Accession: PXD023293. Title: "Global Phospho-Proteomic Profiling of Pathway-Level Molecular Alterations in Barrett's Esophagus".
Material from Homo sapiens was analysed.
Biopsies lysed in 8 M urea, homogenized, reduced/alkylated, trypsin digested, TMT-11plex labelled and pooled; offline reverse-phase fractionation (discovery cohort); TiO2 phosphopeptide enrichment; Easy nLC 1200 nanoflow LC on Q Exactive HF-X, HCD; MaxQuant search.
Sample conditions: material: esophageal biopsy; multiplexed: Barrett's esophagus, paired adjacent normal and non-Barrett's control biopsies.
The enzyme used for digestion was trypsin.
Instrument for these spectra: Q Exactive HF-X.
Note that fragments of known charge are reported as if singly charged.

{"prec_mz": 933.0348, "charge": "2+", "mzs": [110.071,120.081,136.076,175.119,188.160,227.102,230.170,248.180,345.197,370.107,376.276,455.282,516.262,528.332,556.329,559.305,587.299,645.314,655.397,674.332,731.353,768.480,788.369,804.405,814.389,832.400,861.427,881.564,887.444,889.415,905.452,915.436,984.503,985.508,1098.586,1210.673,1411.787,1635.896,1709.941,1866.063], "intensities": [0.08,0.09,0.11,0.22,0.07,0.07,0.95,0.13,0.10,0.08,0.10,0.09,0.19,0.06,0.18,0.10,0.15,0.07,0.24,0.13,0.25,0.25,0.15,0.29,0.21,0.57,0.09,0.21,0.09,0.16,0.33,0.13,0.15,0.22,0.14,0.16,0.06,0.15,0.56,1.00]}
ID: [TMT6plex]-PQTVILPGPAPWGFR
P(correct): 0.99
Theoretical neutral mass: 1864.0562 Da
Intensity explained: 33%
Protein: PDZ and LIM domain protein 3 (PDLIM3, Q53GG5)
Position in protein: 2-16
Fragment matches:
- F immonium, 120.08
- y1, 175.12
- cleaved tag, 230.17
- b2, 455.28
- a3, 528.33
- b3, 556.33
- y5-17, 645.31
- b4, 655.40
- b5, 768.48
- b6, 881.56
- y8, 887.44
- y9, 984.50
- y11, 1210.67